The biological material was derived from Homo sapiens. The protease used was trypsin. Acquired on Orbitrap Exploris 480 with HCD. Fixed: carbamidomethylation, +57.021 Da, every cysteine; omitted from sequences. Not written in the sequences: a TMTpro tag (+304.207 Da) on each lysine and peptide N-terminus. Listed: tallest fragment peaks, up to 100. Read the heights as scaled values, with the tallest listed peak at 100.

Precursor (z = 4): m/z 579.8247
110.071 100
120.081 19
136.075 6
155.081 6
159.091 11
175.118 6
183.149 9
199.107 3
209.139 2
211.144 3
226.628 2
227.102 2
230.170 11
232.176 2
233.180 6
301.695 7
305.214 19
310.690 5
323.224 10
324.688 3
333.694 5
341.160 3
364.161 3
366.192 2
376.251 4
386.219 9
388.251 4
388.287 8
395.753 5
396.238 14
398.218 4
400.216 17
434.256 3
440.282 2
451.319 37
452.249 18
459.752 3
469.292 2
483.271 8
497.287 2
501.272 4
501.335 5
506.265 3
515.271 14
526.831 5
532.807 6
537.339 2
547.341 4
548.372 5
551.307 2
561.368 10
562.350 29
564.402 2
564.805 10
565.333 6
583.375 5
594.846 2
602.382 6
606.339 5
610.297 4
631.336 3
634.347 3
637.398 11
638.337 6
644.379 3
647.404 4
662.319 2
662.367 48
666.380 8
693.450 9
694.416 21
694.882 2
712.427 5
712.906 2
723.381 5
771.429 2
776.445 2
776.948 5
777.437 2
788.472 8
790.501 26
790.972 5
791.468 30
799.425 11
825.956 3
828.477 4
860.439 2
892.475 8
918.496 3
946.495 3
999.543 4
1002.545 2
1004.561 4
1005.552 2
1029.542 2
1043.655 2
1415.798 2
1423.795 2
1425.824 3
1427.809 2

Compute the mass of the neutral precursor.
The m/z less the proton mass (1.00728), all multiplied by 4, is 2315.270 Da.

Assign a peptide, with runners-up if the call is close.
{"M(ox)LTPEHVFIHPGWK": "99%"}

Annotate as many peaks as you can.
ion	m/z
y1 +K	451.319
y2 +W	637.398
y3 +G	694.416
y4 +P	791.468
y4++	396.238
y7++ +FIH	594.846
y8++ +V	644.379
y9++ +H	712.906
y10++ +E	777.437
y11++ +P	825.956
b1 +M(ox)	452.249
b2 +L	565.333
b3 +T	666.380
b5 +PE	892.475
b6 +H	1029.542
b6++	515.271
b7++ +V	564.805
b8++ +F	638.337
b9++ +I	694.882
y2-NH3++	310.690
b2-CH4SO	501.335
b3-CH4SO	602.382
b5-CH4SO	828.477
b6-H2O++	506.265
a2	537.339
int(PG)	155.081
int(TP)	199.107
int(PE)	227.102
int(PGW)	341.160
int(PEH)	364.161
int(FIH)	398.218
int(HVFI)	497.287
int(PEHVF)	610.297
int(PEHVFI)	723.381
Imm-H	110.071
Imm-F	120.081
Imm-W	159.091
cleaved tag	305.214